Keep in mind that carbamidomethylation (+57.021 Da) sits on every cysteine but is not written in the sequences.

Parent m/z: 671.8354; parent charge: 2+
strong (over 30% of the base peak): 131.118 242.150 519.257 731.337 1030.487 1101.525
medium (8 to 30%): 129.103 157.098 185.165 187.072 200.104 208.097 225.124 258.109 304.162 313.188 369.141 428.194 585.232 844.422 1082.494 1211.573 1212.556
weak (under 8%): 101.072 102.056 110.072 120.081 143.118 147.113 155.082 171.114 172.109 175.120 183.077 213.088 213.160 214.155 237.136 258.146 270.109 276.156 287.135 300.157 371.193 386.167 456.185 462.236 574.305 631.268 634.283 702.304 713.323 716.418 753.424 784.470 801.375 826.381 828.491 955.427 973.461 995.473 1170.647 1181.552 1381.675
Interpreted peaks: 147.113 = y1 | 276.156 = y2 | 462.236 = y3 | 519.257 = y4 | 634.283 = y5 | 731.337 = y6 | 844.422 = y7 | 973.461 = y8 | 1030.487 = y9 | 1101.525 = y10 | 242.150 = b2 | 313.188 = b3 | 129.103 = y1-H2O | 258.146 = y2-H2O | 713.323 = y6-H2O | 1211.573 = y11-H2O | 1212.556 = y11-NH3 | 225.124 = b2-NH3 | 214.155 = a2 | 172.109 = int QA-CO | 187.072 = int GE | 200.104 = int QA | 213.088 = int PD | 258.109 = int AGE | 270.109 = int PDG | 300.157 = int GEL | 371.193 = int AGEL | 386.167 = int QAGE | 456.185 = int PDGW | 585.232 = int PDGWE | 101.072 = Q immonium | 102.056 = E immonium
Assignment: IQAGELPDGWEK
Confidence: confident, 99%
PTMs: none | Calculated monoisotopic mass: 1341.6565 Da | Mass error: -0.2 ppm | Protein match: Transketolase (tkt, A0ABY3Z9W4) | Position in protein: 349-360 | Residues whose order the peaks leave open: I1-Q2

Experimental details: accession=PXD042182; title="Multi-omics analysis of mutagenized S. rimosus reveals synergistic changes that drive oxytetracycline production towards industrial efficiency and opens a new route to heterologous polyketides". The analysed material came from Streptomyces rimosus subsp. rimosus. Recorded for this sample: material: cells. For digestion, trypsin was used. Instrument of acquisition: Q Exactive HF. Note that fragments of known charge are reported as if singly charged.